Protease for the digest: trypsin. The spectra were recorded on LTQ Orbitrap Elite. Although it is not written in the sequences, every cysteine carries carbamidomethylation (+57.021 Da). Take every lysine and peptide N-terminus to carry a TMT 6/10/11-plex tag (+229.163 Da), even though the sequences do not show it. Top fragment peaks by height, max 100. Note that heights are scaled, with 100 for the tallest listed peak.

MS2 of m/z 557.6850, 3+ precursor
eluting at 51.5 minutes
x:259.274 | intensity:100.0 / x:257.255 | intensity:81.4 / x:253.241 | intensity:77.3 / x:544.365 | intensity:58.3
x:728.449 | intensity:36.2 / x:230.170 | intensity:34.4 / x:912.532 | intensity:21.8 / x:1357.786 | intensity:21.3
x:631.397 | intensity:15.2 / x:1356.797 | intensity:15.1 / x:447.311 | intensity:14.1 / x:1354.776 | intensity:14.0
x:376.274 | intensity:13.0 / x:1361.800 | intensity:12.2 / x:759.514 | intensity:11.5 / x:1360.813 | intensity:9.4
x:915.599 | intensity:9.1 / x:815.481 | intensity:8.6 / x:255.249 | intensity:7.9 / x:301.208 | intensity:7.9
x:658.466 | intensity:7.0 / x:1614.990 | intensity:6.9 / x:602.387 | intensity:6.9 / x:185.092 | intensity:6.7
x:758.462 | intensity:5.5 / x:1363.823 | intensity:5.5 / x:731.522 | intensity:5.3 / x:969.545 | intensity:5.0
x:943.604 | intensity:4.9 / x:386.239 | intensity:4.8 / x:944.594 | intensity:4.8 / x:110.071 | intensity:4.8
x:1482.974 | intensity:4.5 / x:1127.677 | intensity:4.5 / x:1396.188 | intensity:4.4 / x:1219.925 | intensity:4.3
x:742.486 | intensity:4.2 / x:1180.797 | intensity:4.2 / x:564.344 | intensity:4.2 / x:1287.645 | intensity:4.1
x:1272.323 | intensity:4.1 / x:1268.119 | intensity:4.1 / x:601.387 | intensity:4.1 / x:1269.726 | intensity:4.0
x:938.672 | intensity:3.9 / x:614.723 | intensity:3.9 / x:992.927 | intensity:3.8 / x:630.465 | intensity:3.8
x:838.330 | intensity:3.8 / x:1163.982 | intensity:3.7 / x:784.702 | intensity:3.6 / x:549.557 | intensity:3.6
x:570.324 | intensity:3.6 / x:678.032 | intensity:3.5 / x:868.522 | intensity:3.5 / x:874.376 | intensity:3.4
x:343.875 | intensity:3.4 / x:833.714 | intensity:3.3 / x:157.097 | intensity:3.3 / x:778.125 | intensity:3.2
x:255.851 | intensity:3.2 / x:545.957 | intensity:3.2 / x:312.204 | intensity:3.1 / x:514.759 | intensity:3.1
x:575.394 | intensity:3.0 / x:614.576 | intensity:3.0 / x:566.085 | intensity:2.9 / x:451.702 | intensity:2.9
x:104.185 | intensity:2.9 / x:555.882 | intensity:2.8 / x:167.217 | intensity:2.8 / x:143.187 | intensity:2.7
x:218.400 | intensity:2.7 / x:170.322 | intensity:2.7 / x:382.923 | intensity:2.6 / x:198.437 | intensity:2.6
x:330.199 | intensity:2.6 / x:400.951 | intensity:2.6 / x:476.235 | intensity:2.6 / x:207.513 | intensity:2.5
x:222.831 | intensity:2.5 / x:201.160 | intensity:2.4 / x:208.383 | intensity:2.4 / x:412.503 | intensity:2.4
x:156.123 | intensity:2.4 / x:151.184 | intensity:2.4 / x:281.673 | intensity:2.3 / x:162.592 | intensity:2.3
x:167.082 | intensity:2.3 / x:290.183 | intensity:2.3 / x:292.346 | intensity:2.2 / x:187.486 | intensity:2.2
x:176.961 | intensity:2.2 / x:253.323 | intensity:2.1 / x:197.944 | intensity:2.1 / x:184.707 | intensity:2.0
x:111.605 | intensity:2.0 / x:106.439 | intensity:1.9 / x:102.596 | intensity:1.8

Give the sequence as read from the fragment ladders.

From precursor m/z 557.6850 and charge 3+, the neutral mass comes to 1670.033 Da.

y fragments, read from the C-terminus, starting with one water and one proton (19.018):
y1 376.274: +357.256 = K(+229.16)
y2 447.311: +71.037 = A
y3 544.365: +97.054 = P
y4 631.397: +87.032 = S
y5 728.449: +97.052 = P
y6 815.481: +87.032 = S
y7 912.532: +97.051 = P
Intact peptide (MH+) less the final y ion: 758.51 = an unassigned stretch

b series read N-terminus first; origin at a proton (1.007):
b1 301.208: +300.201 = A with the terminal +229.16
b2 658.466: +357.258 = K(+229.16)
b3 759.514: +101.048 = T
b5 943.604: +184.090 = a gap (could be P + S, in either order)
b7 1127.677: +184.073 = a gap (could be P + S, in either order)
(MH+ - H2O) less the final b ion: 525.35 = an unassigned stretch

The match is the peptide AKTPSPSPAK. Its calculated mass is 1670.034 Da.

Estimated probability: 0.99
Ion assignments: 376.274: y1, 447.311: y2, 544.365: y3, 631.397: y4, 728.449: y5, 815.481: y6, 912.532: y7, 301.208: b1, 658.466: b2, 759.514: b3, 943.604: b5, 1127.677: b7, 564.344: b7^2+, 742.486: b3-NH3, 630.465: a2, 731.522: a3, 915.599: a5, 230.170: intact tag